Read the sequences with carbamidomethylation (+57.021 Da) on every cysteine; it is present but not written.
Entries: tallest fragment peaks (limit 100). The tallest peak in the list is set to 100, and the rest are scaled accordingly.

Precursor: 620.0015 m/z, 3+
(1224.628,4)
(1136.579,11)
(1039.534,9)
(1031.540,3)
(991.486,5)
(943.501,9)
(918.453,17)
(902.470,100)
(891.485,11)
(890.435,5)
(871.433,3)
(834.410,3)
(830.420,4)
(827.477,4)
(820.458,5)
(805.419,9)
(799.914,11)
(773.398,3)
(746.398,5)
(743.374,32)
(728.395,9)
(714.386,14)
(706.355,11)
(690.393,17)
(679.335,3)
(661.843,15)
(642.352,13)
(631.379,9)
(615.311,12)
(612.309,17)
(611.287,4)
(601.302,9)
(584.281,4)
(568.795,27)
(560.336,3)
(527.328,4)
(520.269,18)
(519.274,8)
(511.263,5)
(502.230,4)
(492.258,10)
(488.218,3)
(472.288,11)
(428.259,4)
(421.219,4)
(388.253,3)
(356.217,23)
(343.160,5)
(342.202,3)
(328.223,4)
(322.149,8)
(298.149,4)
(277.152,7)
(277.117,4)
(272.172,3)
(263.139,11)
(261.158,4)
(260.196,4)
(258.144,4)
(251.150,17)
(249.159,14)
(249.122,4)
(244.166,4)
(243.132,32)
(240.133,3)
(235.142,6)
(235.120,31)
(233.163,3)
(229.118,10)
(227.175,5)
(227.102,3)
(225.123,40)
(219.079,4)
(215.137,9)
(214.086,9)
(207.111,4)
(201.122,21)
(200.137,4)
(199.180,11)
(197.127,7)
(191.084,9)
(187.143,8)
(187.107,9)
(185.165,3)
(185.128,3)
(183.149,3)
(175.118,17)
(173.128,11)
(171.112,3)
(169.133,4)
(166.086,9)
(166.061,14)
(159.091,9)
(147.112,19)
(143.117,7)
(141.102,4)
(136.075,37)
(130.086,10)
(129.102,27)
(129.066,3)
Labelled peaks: y1 = 147.112; y2 = 260.196; y3 = 388.253; y5 = 560.336; y6 = 631.379; y7 = 746.398; y9 = 918.453; y10 = 1031.540; b2 = 197.127; b5 = 601.302; b6 = 714.386; b7 = 827.477; y1-H2O = 129.102; y1-NH3 = 130.086; y7-H2O = 728.395; b5-NH3 = 584.281; a2 = 169.133
Putative IDs: {"VPEFQLLIGDDATAQLK": "90%"}
Mods: none
Molecular formula: C84H136N20O27
Precursor mass error: -3.1 ppm
Order taken from the database: V1-P2, E3-Q5, G9-D10, T13-A14

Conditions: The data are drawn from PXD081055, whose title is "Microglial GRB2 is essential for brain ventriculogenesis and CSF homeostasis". Taxonomy: Mus musculus. The sample: material: whole brain; genotype: wild type (Grb2 fl/fl control). Protein cleavage by trypsin. Fragmentation by HCD; spectra measured on Q Exactive Plus.